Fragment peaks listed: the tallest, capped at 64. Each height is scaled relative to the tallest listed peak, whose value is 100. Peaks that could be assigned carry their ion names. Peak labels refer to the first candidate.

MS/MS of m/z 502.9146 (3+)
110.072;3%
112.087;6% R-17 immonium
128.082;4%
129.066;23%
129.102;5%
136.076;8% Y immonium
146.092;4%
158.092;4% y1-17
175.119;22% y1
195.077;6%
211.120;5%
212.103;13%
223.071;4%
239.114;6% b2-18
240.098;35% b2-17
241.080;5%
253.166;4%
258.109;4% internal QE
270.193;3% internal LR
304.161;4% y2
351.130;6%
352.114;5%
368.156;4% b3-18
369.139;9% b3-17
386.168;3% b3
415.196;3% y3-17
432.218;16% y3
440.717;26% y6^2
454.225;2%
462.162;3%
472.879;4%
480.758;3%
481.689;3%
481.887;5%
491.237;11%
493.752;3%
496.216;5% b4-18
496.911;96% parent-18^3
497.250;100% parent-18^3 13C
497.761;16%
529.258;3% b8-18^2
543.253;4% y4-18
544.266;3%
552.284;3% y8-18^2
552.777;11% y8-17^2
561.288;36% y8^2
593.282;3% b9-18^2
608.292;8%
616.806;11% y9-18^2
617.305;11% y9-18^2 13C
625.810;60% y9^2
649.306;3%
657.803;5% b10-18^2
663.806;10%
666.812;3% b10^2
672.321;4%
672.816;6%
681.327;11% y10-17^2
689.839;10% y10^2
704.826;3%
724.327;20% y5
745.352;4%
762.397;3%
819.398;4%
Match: QQEQLRYEQER
Assignment confidence: 99%
Mods: none
Share of listed intensity explained: 75%
Taxon: Homo sapiens
Measured neutral mass: 1505.722 Da

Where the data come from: Organism of origin: Homo sapiens. Experimental condition: strain: U2OS; treatment: hydroxyurea; time: 2 h; extract: His10-SUMO-2 conjugate purification (denaturing). The protein sample was treated with trypsin for digestion. Frag. method: HCD.